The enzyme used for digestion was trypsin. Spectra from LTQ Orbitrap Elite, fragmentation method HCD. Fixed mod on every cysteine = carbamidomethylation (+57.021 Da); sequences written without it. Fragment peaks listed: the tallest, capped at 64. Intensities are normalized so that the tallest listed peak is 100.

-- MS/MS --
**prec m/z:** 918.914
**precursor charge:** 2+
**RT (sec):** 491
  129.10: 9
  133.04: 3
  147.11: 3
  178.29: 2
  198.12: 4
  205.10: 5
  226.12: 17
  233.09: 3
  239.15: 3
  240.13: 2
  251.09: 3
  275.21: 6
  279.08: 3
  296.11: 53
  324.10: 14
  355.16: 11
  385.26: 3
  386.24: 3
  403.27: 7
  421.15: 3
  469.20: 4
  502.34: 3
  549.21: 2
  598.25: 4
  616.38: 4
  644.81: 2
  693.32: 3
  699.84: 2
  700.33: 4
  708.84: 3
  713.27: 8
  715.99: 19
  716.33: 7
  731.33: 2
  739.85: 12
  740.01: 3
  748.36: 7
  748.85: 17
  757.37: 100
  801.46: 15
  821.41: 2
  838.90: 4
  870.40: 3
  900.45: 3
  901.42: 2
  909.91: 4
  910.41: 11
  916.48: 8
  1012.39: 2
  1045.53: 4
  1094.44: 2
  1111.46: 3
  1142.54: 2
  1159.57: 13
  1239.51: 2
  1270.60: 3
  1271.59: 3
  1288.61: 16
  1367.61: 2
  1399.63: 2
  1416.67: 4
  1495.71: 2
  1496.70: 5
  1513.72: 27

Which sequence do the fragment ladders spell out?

Converting the precursor at m/z 918.914 (2+) to neutral mass gives 1835.813 Da.

y series, C-terminal residue first, counted from water plus a proton (19.018):
y1 147.11: +128.09 = K
y2 275.21: +128.10 = K
y3 403.27: +128.06 = Q
y4 502.34: +99.07 = V
y5 616.38: +114.04 = N
y7 801.46: +185.08 = possibly A + N, or G + Q (order not shown)
y8 916.48: +115.02 = D
y9 1045.53: +129.05 = E
y10 1159.57: +114.04 = N
y11 1288.61: +129.04 = E
y12 1416.67: +128.06 = Q
y13 1513.72: +97.05 = P
Subtract the last y ion from the whole peptide (MH+): 323.10 = possibly C(+57.02) + Y (order not shown)

b ions in order from the N-terminus, measured from a proton (1.007):
b2 324.10: +323.09 = possibly C(+57.02) + Y (order not shown)
b3 421.15: +97.05 = P
b4 549.21: +128.06 = Q

So far the sequence reads [323.09]PQENED[185.08]NVQKK, with masses in place of the unread parts.

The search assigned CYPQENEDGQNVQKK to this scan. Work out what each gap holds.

323.09 Da is C[+57.0215]Y, whose residues add up to 323.094.
185.08 Da is GQ, whose residues add up to 185.080.
Total: 1835.811 Da calculated, 1835.813 Da from the precursor.

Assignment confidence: 99%
Peak identities: 129.10 y1-H2O | 133.04 a1 | 147.11 y1 | 198.12 PQ-CO internal | 226.12 PQ internal | 275.21 y2 | 296.11 a2 | 324.10 b2 | 355.16 PQE internal | 385.26 y3-H2O | 386.24 y3-NH3 | 403.27 y3 | 421.15 b3 | 469.20 PQEN internal | 502.34 y4 | 549.21 b4 | 598.25 PQENE internal | 616.38 y5 | 644.81 y11++ | 699.84 y12-H2O++ | 700.33 y12-NH3++ | 708.84 y12++ | 713.27 PQENED internal | 748.36 y13-H2O++ | 748.85 y13-NH3++ | 757.37 y13++ | 801.46 y7 | 838.90 y14++ | 909.91 prec-H2O++ | 910.41 prec-NH3++ | 916.48 y8 | 1045.53 y9 | 1142.54 y10-NH3 | 1159.57 y10 | 1270.60 y11-H2O | 1271.59 y11-NH3 | 1288.61 y11 | 1416.67 y12 | 1495.71 y13-H2O | 1496.70 y13-NH3 | 1513.72 y13